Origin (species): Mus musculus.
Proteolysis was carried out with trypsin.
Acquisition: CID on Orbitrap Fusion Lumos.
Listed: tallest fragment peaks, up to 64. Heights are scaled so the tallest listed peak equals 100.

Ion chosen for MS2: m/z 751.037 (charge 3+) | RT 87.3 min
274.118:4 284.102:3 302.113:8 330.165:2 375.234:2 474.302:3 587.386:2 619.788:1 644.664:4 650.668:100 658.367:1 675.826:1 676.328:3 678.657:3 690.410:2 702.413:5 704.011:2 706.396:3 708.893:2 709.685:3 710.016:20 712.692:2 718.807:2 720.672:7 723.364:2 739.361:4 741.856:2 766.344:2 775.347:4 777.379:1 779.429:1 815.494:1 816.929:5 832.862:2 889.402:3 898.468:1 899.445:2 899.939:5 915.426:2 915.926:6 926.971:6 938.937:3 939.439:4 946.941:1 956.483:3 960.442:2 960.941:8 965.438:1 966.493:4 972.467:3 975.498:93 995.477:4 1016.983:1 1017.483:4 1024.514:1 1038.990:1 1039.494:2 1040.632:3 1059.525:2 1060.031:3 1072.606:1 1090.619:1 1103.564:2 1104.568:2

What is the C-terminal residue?
R, that is, arginine.

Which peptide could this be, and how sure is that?
DWPGYSETDRQTLDLVLSR
Certainty: 99%

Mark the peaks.
274.118 -> a2; 284.102 -> b2-H2O; 302.113 -> b2; 330.165 -> int TLD; 375.234 -> y3; 474.302 -> y4; 587.386 -> y5; 650.668 -> y17+++; 658.367 -> y11++; 702.413 -> y6; 708.893 -> y12++; 712.692 -> y18+++; 718.807 -> b12++; 766.344 -> b13-H2O++; 775.347 -> b13++; 815.494 -> y7; 816.929 -> y14++; 832.862 -> b14++; 889.402 -> b15++; 898.468 -> y15++; 926.971 -> y16++; 938.937 -> b16++; 939.439 -> b16++ isotope; 966.493 -> y17-H2O++; 975.498 -> y17++; 995.477 -> b17++; 1038.990 -> b18++; 1039.494 -> b18++ isotope; 1059.525 -> y18-H2O++; 1060.031 -> y18-NH3++